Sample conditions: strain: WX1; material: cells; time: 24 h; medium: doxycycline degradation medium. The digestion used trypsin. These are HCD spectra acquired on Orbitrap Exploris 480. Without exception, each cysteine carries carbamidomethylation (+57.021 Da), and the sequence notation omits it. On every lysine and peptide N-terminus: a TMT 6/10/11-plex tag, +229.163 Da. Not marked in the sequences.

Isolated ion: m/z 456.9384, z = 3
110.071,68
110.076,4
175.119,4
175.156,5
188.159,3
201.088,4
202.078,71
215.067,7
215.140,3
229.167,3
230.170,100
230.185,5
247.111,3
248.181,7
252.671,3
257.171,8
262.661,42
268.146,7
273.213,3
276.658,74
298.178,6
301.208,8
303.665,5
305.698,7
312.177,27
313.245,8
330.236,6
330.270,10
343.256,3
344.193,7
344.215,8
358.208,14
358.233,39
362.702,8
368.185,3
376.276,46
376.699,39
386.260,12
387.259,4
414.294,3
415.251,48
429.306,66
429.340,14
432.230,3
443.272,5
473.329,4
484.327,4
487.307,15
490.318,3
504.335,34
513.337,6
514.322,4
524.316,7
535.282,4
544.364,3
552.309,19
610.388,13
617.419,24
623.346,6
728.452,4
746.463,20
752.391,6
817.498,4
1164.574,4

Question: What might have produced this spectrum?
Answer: ANHAEIQK, confident

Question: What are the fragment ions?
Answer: [(110.071, "imm(H)"), (201.088, "int AE"), (230.170, "cleaved tag"), (252.671, "y2 2+"), (268.146, "b3-NH3 2+"), (273.213, "a1"), (276.658, "b3 2+"), (301.208, "b1"), (303.665, "b4-NH3 2+"), (312.177, "b4 2+"), (368.185, "b5-NH3 2+"), (376.276, "y1"), (376.699, "b5 2+"), (387.259, "a2"), (415.251, "b2"), (487.307, "y2-NH3"), (504.335, "y2"), (524.316, "a3"), (535.282, "b3-NH3"), (552.309, "b3"), (617.419, "y3"), (623.346, "b4"), (728.452, "y4-H2O"), (746.463, "y4"), (752.391, "b5"), (817.498, "y5")]